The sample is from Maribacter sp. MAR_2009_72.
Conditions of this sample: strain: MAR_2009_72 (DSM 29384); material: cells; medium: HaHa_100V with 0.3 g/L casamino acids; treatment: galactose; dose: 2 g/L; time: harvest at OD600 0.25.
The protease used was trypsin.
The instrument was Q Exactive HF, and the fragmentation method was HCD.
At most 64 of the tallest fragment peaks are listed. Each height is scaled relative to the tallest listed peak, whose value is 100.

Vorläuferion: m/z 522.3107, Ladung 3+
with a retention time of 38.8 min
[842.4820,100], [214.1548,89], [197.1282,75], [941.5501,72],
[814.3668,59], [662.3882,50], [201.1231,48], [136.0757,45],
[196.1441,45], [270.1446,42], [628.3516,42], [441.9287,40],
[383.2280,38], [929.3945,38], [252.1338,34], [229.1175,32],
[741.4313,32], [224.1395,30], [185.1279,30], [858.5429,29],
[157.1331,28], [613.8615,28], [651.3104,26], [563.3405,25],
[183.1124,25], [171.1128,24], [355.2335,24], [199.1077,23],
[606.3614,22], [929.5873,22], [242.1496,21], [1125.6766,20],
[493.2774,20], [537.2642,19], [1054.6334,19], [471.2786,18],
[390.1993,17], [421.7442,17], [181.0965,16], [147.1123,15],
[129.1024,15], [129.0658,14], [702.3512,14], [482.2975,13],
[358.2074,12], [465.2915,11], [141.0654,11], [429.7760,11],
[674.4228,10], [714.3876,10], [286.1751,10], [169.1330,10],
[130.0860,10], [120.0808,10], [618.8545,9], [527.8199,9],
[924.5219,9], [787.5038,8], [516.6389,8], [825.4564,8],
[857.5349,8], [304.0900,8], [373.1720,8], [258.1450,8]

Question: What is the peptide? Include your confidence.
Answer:
1) QLPTAIVTINRPNK (99%)

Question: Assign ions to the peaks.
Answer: y7 842.4820, a2 214.1548, y8 941.5501, y12²⁺ 662.3882, int. VT 201.1231, int. PTA 270.1446, y5 628.3516, y12³⁺ 441.9287, int. LPTA 383.2280, int. PTA-H2O 252.1338, y6 741.4313, b2-H2O 224.1395, int. AI 185.1279, int. AI-CO 157.1331, y11²⁺ 613.8615, y10²⁺ 563.3405, int. VT-H2O 183.1124, int. PT-CO 171.1128, int. PT 199.1077, b6-H2O 606.3614, b2 242.1496, y10 1125.6766, b5-H2O 493.2774, y9 1054.6334, y8²⁺ 471.2786, y7²⁺ 421.7442, int. PT-H2O 181.0965, y1 147.1123, y1-H2O 129.1024, int. PTAIV 482.2975, y3 358.2074, int. TAI 286.1751, y1-NH3 130.0860, y9²⁺ 527.8199, y8-NH3 924.5219, precursor-NH3³⁺ 516.6389, y7-NH3 825.4564
Probable co-eluting peptide: LDYNFNEK [z=2] - b2 229.1175, y3 390.1993, y4 537.2642, y5 651.3104, y6 814.3668, y7 929.3945